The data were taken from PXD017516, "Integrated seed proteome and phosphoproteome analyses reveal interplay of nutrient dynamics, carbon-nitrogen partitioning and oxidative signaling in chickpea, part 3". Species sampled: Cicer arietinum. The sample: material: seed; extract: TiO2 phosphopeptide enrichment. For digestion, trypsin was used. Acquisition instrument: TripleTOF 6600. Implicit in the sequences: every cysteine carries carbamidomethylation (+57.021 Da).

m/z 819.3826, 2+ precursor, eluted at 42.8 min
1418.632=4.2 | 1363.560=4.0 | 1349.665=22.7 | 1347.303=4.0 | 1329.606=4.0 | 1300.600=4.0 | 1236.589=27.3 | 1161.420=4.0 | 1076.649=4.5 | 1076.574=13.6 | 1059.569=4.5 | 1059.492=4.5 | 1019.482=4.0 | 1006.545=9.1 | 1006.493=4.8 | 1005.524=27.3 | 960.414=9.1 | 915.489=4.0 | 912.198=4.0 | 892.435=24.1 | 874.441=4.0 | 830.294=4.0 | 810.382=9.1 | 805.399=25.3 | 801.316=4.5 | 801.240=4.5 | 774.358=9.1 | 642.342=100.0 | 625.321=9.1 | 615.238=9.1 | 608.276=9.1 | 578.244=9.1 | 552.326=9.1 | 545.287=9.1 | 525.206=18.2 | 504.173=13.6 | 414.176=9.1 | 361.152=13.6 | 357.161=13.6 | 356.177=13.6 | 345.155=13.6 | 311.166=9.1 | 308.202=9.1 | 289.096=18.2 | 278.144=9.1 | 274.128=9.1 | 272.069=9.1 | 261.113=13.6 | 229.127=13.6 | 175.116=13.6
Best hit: QCICALSYPPICR [99%]
Modified residues: only the fixed ones; Elemental formula: C69H112N20O20S3; Theoretical neutral mass: 1636.7524 Da; Explained intensity: 53%; Protein: Bowman-Birk type proteinase inhibitor-like (LOC101502102, A0A1S2XQ25); Protein's organism: Cicer arietinum; Measured neutral mass: 1636.751 Da
Identified fragments:
  642.34 y5
  1005.52 y8
  1236.59 y10
  805.40 y6
  892.44 y7
  1349.67 y11
  289.10 b2
  175.12 y1
  1076.57 y9
  272.07 b2-NH3
  545.29 y4
  615.24 b5-H2O
  625.32 y5-NH3
  810.38 parent-H2O^2
  874.44 y7-H2O